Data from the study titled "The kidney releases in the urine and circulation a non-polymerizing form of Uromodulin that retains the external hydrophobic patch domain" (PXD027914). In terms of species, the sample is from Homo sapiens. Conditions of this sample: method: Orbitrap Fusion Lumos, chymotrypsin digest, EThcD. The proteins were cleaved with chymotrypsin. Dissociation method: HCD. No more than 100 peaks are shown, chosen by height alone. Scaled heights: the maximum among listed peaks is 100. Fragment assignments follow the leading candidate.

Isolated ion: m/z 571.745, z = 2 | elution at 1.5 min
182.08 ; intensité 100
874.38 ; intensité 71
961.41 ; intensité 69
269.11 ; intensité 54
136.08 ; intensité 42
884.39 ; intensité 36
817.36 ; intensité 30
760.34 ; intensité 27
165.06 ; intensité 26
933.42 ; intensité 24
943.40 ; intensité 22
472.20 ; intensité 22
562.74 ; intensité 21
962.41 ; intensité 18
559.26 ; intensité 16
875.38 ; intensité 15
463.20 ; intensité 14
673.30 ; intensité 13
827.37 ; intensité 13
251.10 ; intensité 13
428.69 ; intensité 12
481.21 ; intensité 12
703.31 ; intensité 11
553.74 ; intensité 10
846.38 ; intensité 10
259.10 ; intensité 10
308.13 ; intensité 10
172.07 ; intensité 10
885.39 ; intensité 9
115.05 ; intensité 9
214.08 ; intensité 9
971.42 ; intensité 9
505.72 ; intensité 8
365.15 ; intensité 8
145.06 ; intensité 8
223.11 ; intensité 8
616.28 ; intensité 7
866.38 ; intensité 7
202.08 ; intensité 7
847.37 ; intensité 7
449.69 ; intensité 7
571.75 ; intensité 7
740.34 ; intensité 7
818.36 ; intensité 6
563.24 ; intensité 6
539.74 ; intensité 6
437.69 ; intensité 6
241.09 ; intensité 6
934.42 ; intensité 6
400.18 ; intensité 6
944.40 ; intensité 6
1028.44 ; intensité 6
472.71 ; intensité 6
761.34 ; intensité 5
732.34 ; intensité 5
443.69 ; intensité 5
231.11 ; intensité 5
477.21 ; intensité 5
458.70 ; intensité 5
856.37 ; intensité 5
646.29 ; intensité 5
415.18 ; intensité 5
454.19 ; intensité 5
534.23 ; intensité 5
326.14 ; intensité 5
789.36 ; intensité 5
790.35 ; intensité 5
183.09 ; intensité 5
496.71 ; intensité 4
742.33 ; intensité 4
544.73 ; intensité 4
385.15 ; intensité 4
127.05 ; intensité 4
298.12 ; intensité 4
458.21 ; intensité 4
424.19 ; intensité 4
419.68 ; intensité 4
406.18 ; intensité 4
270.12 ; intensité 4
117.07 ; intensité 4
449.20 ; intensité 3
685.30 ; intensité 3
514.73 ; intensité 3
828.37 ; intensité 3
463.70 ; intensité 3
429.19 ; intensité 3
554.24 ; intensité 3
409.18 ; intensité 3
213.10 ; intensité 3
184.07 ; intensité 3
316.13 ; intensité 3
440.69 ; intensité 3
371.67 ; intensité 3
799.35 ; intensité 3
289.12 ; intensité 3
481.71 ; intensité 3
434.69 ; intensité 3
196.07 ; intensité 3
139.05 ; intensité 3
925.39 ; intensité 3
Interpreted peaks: 115.05 -> b2; 117.07 -> GS-CO internal; 127.05 -> GS-H2O internal; 136.08 -> imm(Y); 145.06 -> GS internal; 172.07 -> b3; 182.08 -> y1; 183.09 -> y1 iso1; 184.07 -> GGS-H2O internal; 202.08 -> GGS internal; 231.11 -> a4; 241.09 -> b4-H2O; 251.10 -> y2-H2O; 259.10 -> b4; 269.11 -> y2; 270.12 -> y2 iso1; 289.12 -> GSGS internal; 298.12 -> b5-H2O; 308.13 -> y3-H2O; 316.13 -> b5; 326.14 -> y3; 365.15 -> y4-H2O; 371.67 -> b10-H2O++; 385.15 -> b6-H2O; 400.18 -> b11-H2O++; 409.18 -> b11++; 428.69 -> b12-H2O++; 429.19 -> b12-H2O++ iso1; 437.69 -> b12++; 472.20 -> b13-H2O++; 472.71 -> b13-H2O++ iso1; 477.21 -> y11-H2O++; 481.21 -> b13++; 481.71 -> b13++ iso1; 505.72 -> y12-H2O++; 514.73 -> y12++; 534.23 -> y13-H2O++; 559.26 -> b7; 562.74 -> precursor-H2O++; 563.24 -> precursor-H2O++ iso1; 571.75 -> precursor++; 616.28 -> b8; 673.30 -> b9; 732.34 -> a10; 740.34 -> y8; 742.33 -> b10-H2O; 760.34 -> b10; 761.34 -> b10 iso1; 789.36 -> a11; 799.35 -> b11-H2O; 817.36 -> b11; 818.36 -> b11 iso1; 827.37 -> y9; 828.37 -> y9 iso1; 846.38 -> a12; 856.37 -> b12-H2O; 866.38 -> y10-H2O; 874.38 -> b12; 875.38 -> b12 iso1; 884.39 -> y10; 885.39 -> y10 iso1; 933.42 -> a13; 934.42 -> a13 iso1; 943.40 -> b13-H2O; 944.40 -> b13-H2O iso1; 961.41 -> b13; 962.41 -> b13 iso1; 971.42 -> y11; 1028.44 -> y12
Best candidate: GGGSGSRGGSGGSY (0.99)
Mods: none
Molecular formula: C43H67N17O20
Theoretical neutral mass: 1141.4748 Da
Matched intensity: 83%
Backbone bonds with an ion: 12 of 13
Measured neutral mass: 1141.475 Da